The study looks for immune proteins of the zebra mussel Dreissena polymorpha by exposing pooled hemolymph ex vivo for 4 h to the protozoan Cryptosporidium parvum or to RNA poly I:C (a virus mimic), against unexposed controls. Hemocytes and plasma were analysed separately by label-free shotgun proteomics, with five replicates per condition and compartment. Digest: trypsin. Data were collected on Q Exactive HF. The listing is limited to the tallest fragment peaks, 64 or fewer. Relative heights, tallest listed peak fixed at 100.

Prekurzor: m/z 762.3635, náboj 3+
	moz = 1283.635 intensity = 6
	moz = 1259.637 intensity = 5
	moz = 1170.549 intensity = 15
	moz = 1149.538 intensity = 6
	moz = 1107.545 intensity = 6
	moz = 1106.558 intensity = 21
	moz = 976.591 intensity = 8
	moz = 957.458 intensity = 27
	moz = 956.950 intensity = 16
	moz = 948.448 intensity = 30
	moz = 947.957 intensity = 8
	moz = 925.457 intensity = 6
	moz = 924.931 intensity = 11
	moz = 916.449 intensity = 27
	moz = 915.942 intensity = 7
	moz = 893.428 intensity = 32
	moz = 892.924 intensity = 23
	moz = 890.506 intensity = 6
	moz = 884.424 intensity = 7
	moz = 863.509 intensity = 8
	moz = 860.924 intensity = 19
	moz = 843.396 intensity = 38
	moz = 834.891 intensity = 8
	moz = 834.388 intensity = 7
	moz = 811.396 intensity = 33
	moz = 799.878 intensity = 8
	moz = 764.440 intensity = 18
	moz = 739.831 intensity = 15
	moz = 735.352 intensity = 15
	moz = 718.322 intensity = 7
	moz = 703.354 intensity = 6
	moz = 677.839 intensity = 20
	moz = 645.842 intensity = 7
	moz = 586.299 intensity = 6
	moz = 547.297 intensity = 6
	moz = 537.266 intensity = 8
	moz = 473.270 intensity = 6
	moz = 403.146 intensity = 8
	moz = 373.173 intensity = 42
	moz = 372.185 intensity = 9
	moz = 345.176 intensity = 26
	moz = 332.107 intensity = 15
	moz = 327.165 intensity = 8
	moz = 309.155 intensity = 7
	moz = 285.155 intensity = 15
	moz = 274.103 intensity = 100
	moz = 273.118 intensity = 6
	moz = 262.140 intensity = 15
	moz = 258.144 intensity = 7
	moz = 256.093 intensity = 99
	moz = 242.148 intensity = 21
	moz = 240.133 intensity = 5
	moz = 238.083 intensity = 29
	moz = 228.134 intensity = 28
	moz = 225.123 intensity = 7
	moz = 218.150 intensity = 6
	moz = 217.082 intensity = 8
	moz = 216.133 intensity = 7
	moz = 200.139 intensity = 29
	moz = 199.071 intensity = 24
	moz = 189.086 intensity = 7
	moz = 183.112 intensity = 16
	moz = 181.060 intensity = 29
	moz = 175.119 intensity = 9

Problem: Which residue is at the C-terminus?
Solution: Lysine, symbol K.

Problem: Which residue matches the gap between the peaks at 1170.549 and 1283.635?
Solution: The gap is 113.086, which matches leucine or isoleucine (L/I), residue mass 113.084.

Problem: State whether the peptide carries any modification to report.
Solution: Yes, the peptide is modified: acetylation on the N-terminus and oxidation on M17.

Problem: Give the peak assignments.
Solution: 262.14 (y2+); 537.27 (y4+); 1170.55 (y9+); 1283.64 (y10+); 677.84 (y11++); 735.35 (y12++); 799.88 (y13++); 843.40 (y14++); 892.92 (y15++); 956.95 (y16++); 217.08 (b2+); 274.10 (b3+); 373.17 (b4+); 473.27 (y4-CH4SO+); 1106.56 (y9-CH4SO+); 645.84 (y11-CH4SO++); 703.35 (y12-CH4SO++); 811.40 (y14-CH4SO++); 834.39 (y14-H2O++); 834.89 (y14-NH3++); 860.92 (y15-CH4SO++); 884.42 (y15-NH3++); 947.96 (y16-H2O++); 948.45 (y16-NH3++); 199.07 (b2-H2O+); 256.09 (b3-H2O+); 189.09 (a2+); 345.18 (a4+); 200.14 (VQ-CO internal); 228.13 (VQ internal); 285.16 (GVQ internal); 332.11 (SED internal); 372.19 (SGVQ internal); 403.15 (SEDA internal); 893.43 (y15++ isotope); 957.46 (y16++ isotope)

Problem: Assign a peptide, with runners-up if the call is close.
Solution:
1. (ac)-SSGVQVSEDAINTFRDM(ox)KDK (confidence 0.99)